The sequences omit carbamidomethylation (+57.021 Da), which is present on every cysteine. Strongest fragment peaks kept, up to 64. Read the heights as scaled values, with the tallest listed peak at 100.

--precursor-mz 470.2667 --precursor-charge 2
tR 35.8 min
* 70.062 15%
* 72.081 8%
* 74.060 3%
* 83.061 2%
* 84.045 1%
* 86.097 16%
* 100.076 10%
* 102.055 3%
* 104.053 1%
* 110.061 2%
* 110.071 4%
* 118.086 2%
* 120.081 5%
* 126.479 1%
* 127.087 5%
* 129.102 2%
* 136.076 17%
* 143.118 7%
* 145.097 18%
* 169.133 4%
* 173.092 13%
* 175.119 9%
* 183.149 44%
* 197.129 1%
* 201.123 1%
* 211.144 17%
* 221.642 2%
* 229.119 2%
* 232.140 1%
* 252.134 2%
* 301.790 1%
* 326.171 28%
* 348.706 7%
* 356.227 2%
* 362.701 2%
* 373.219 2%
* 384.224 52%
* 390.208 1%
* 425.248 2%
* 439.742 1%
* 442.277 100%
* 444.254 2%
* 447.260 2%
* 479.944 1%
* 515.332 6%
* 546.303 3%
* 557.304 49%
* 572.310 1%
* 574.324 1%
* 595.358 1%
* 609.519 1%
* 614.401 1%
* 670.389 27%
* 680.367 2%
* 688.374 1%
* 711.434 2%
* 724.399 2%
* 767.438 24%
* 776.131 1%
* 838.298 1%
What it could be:
- ATPLDPIGR: 0.99
Theoretical neutral mass: 938.5185 Da | Precursor mass error: +0.3 ppm | Bond coverage: 6 of 8 | Measured neutral mass: 938.519 Da | Specificity: one end was not made by the enzyme | Residues the ladder does not order: A1-T2, P6-I7
Explained peaks: 74.060: imm T, 86.097: imm L/I, 145.097: a2+, 173.092: b2+, 175.119: y1+, 183.149: PL-CO internal, 201.123: LD-CO internal, 211.144: PL internal, 221.642: y4++, 229.119: LD internal, 232.140: y2+, 252.134: b3-H2O+, 326.171: PLD internal, 384.224: y7++, 425.248: y4-NH3+, 442.277: y4+, 557.304: y5+, 670.389: y6+, 767.438: y7+

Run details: Sample source (organism): Sordaria macrospora. Sample details: strain: R19027 (wild type); genotype: wild type; genome: PRJNA391581; material: mycelium; time: 7 days; medium: BMM liquid medium; method: trypsin digestion, pH 8. Cleavage enzyme: trypsin.